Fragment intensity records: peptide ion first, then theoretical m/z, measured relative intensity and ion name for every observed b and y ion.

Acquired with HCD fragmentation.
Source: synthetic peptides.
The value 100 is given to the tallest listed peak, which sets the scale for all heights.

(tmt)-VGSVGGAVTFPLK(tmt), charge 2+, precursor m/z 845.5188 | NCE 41
329.239: I = 52 (b1)
376.276: I = 100 (y1)
386.260: I = 32 (b2)
473.292: I = 60 (b3)
489.360: I = 9 (y2)
572.361: I = 19 (b4)
586.413: I = 98 (y3)
629.382: I = 12 (b5)
686.403: I = 25 (b6)
733.481: I = 18 (y4)
757.441: I = 43 (b7)
834.529: I = 11 (y5)
856.509: I = 25 (b8)
933.597: I = 3 (y6)
957.557: I = 20 (b9)
1004.634: I = 1 (y7)
1061.656: I = 2 (y8)
1104.625: I = 6 (b10)
1118.677: I = 3 (y9)

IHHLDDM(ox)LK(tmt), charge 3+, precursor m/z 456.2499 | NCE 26
245.184: I = 4 (y2 2+)
251.150: I = 19 (b2)
308.664: I = 4 (b5 2+)
318.701: I = 5 (y3 2+)
366.177: I = 37 (b6 2+)
376.276: I = 100 (y1)
388.209: I = 10 (b3)
433.728: I = 1 (y5 2+)
439.695: I = 48 (b7 2+)
489.360: I = 52 (y2)
496.237: I = 4 (b8 2+)
501.293: I = 3 (b4)
558.800: I = 9 (y7 2+)
616.320: I = 6 (b5)
627.329: I = 13 (y8 2+)
636.395: I = 3 (y3)
731.347: I = 19 (b6)
751.422: I = 1 (y4)
866.449: I = 2 (y5)
878.383: I = 18 (b7)
979.533: I = 1 (y6)

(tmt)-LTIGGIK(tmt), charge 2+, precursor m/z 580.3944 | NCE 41
343.254: I = 78 (b1)
376.276: I = 76 (y1)
444.302: I = 86 (b2)
489.360: I = 18 (y2)
546.381: I = 30 (y3)
557.386: I = 32 (b3)
603.403: I = 100 (y4)
614.407: I = 20 (b4)
671.429: I = 41 (b5)
716.487: I = 39 (y5)
784.513: I = 21 (b6)
817.534: I = 59 (y6)

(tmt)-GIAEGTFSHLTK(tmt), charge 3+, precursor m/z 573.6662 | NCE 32
287.192: I = 1 (b1)
364.237: I = 29 (y4 2+)
376.276: I = 21 (y1)
400.276: I = 3 (b2)
407.753: I = 13 (y5 2+)
471.313: I = 5 (b3)
477.323: I = 100 (y2)
481.287: I = 4 (y6 2+)
531.811: I = 1 (y7 2+)
560.322: I = 6 (y8 2+)
565.296: I = 41 (b9 2+)
590.407: I = 71 (y3)
600.355: I = 12 (b4)
621.838: I = 18 (b10 2+)
624.843: I = 1 (y9 2+)
657.377: I = 9 (b5)
660.361: I = 3 (y10 2+)
672.361: I = 6 (b11 2+)
727.466: I = 16 (y4)
758.425: I = 27 (b6)
814.498: I = 10 (y5)
905.493: I = 18 (b7)
961.567: I = 2 (y6)
992.525: I = 42 (b8)
1129.584: I = 1 (b9)

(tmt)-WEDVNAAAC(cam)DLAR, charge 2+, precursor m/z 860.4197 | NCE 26
175.119: I = 31 (y1)
246.156: I = 6 (y2)
359.240: I = 80 (y3)
416.250: I = 27 (b1)
474.267: I = 5 (y4)
545.292: I = 28 (b2)
660.319: I = 100 (b3)
705.335: I = 10 (y6)
759.387: I = 21 (b4)
776.372: I = 13 (y7)
847.409: I = 10 (y8)
873.430: I = 16 (b5)
944.468: I = 18 (b6)
961.452: I = 23 (y9)
1015.505: I = 20 (b7)
1060.520: I = 80 (y10)
1086.542: I = 19 (b8)
1175.547: I = 27 (y11)
1246.572: I = 4 (b9)
1304.590: I = 27 (y12)
1361.599: I = 46 (b10)
1474.683: I = 6 (b11)
1545.720: I = 12 (b12)

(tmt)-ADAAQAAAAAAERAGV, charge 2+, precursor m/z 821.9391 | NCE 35
301.207: I = 32 (b1)
402.246: I = 21 (y4)
416.234: I = 100 (b2)
487.271: I = 37 (b3)
558.308: I = 42 (b4)
602.326: I = 5 (y6)
673.363: I = 11 (y7)
686.367: I = 42 (b5)
699.370: I = 26 (b13 2+)
744.400: I = 16 (y8)
757.404: I = 32 (b6)
763.400: I = 5 (b15 2+)
815.437: I = 21 (y9)
828.441: I = 32 (b7)
886.474: I = 32 (y10)
899.478: I = 32 (b8)
957.511: I = 32 (y11)
970.516: I = 26 (b9)
1041.553: I = 21 (b10)
1085.570: I = 21 (y12)
1112.590: I = 5 (b11)
1156.607: I = 26 (y13)
1227.644: I = 63 (y14)
1241.632: I = 5 (b12)
1342.671: I = 26 (y15)

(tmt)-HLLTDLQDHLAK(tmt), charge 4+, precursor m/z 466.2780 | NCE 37
184.118: I = 7 (b1 2+)
240.660: I = 6 (b2 2+)
297.202: I = 3 (b3 2+)
347.726: I = 1 (b4 2+)
349.232: I = 12 (y4 2+)
367.229: I = 100 (b1)
376.276: I = 24 (y1)
405.240: I = 11 (b5 2+)
406.745: I = 5 (y5 2+)
447.313: I = 73 (y2)
470.774: I = 3 (y6 2+)
480.313: I = 62 (b2)
527.316: I = 11 (y7 2+)
560.397: I = 38 (y3)
583.324: I = 1 (b8 2+)
584.830: I = 9 (y8 2+)
593.397: I = 7 (b3)
635.354: I = 17 (y9 2+)
691.896: I = 2 (y10 2+)
697.456: I = 14 (y4)
809.472: I = 7 (b5)
812.483: I = 11 (y5)
922.556: I = 2 (b6)
940.541: I = 2 (y6)
1165.641: I = 1 (b8)

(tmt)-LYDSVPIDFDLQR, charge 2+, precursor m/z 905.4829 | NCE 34
175.119: I = 34 (y1)
303.178: I = 6 (y2)
343.254: I = 60 (b1)
416.262: I = 100 (y3)
506.318: I = 21 (b2)
531.289: I = 6 (y4)
621.345: I = 91 (b3)
678.357: I = 87 (y5)
708.377: I = 45 (b4)
793.384: I = 5 (y6)
807.445: I = 74 (b5)
904.498: I = 3 (b6)
906.468: I = 6 (y7)
1003.521: I = 46 (y8)
1017.582: I = 6 (b7)
1102.589: I = 5 (y9)
1132.609: I = 25 (b8)
1189.621: I = 39 (y10)
1279.677: I = 2 (b9)
1304.648: I = 9 (y11)
1394.704: I = 13 (b10)
1467.711: I = 14 (y12)
1507.788: I = 2 (b11)
1635.847: I = 2 (b12)

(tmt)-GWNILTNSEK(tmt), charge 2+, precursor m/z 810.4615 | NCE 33
287.192: I = 49 (b1)
376.276: I = 92 (y1)
473.271: I = 44 (b2)
505.318: I = 25 (y2)
587.314: I = 93 (b3)
592.350: I = 38 (y3)
700.398: I = 92 (b4)
706.393: I = 43 (y4)
807.441: I = 100 (y5)
813.482: I = 76 (b5)
914.530: I = 27 (b6)
920.525: I = 79 (y6)
1028.573: I = 16 (b7)
1033.609: I = 21 (y7)
1115.605: I = 10 (b8)
1147.652: I = 25 (y8)
1244.647: I = 19 (b9)
1333.731: I = 8 (y9)

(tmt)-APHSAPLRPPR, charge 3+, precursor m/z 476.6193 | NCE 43
175.119: I = 39 (y1)
268.163: I = 75 (b3 2+)
272.172: I = 5 (y2)
301.207: I = 100 (b1)
311.679: I = 51 (b4 2+)
347.198: I = 8 (b5 2+)
368.235: I = 15 (y6 2+)
369.224: I = 51 (y3)
398.260: I = 58 (b2)
403.753: I = 7 (y7 2+)
447.269: I = 11 (y8 2+)
515.799: I = 14 (y9 2+)
525.326: I = 9 (y4)
530.317: I = 4 (b8 2+)
535.319: I = 15 (b3)
564.325: I = 35 (y10 2+)
735.462: I = 14 (y6)
806.500: I = 6 (y7)
893.532: I = 12 (y8)
1030.590: I = 3 (y9)

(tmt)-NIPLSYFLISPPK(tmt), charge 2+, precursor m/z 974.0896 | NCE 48
344.213: I = 100 (b1)
376.276: I = 31 (y1)
457.297: I = 33 (b2)
473.328: I = 24 (y2)
554.350: I = 3 (b3)
570.381: I = 15 (y3)
657.413: I = 6 (y4)
667.434: I = 4 (b4)
754.466: I = 6 (b5)
917.529: I = 3 (b6)
1064.598: I = 2 (b7)

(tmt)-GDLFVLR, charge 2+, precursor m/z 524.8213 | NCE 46
175.119: I = 81 (y1)
287.192: I = 5 (b1)
288.203: I = 10 (y2)
387.271: I = 5 (y3)
402.219: I = 100 (b2)
515.303: I = 88 (b3)
534.340: I = 6 (y4)
647.424: I = 31 (y5)
662.371: I = 70 (b4)
761.440: I = 8 (b5)
762.451: I = 5 (y6)

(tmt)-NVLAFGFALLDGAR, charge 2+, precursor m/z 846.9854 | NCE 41
175.119: I = 31 (y1)
246.156: I = 2 (y2)
303.178: I = 100 (y3)
344.213: I = 61 (b1)
418.204: I = 4 (y4)
443.282: I = 40 (b2)
460.253: I = 1 (y9 2+)
531.289: I = 3 (y5)
556.366: I = 31 (b3)
627.403: I = 27 (b4)
644.373: I = 3 (y6)
715.410: I = 3 (y7)
774.471: I = 9 (b5)
831.493: I = 21 (b6)
862.478: I = 2 (y8)
919.500: I = 7 (y9)
978.561: I = 9 (b7)
1049.598: I = 9 (b8)
1066.568: I = 8 (y10)
1137.605: I = 11 (y11)
1162.682: I = 2 (b9)
1250.689: I = 9 (y12)
1349.758: I = 4 (y13)
1390.793: I = 1 (b11)

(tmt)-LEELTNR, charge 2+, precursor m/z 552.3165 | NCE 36
175.119: I = 65 (y1)
289.162: I = 9 (y2)
343.254: I = 31 (b1)
390.210: I = 9 (y3)
472.297: I = 38 (b2)
503.294: I = 39 (y4)
601.339: I = 100 (b3)
632.336: I = 36 (y5)
714.424: I = 69 (b4)
761.379: I = 39 (y6)
815.471: I = 35 (b5)
929.514: I = 43 (b6)